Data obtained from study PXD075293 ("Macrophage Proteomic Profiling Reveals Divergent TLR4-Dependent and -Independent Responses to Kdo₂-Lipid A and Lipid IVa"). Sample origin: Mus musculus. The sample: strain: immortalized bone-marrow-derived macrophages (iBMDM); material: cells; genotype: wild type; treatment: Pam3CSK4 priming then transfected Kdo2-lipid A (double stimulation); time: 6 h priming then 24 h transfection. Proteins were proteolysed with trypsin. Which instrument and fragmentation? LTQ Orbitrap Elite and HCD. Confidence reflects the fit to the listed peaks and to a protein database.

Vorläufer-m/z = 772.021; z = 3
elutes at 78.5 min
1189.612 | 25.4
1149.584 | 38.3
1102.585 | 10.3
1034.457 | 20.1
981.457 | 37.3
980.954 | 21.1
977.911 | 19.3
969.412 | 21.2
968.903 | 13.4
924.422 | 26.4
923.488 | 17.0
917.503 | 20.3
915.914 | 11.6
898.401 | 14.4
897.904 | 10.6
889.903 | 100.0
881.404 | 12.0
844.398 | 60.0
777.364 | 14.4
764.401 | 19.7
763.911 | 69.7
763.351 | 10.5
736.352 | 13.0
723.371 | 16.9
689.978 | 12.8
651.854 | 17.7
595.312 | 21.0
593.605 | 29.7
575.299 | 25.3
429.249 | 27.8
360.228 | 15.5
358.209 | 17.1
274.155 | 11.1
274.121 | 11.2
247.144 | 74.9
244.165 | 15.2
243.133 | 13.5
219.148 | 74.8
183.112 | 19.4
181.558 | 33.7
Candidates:
* FVLC(+57.02)P(+15.99)EC(+57.02)ENPETDLHVNPK: 0.35
Annotation: 219.15 = a(2), 244.17 = y(2), 247.14 = b(2), 358.21 = y(3), 360.23 = b(3), 575.30 = y(10)(2+), 689.98 = y(17)(3+), 897.90 = y(15)(2+), 898.40 = y(15)(2+) isotope, 923.49 = y(8), 968.90 = y(16)-18(2+), 969.41 = y(16)-17(2+), 977.91 = y(16)(2+), 1034.46 = y(17)(2+), 1149.58 = y(10)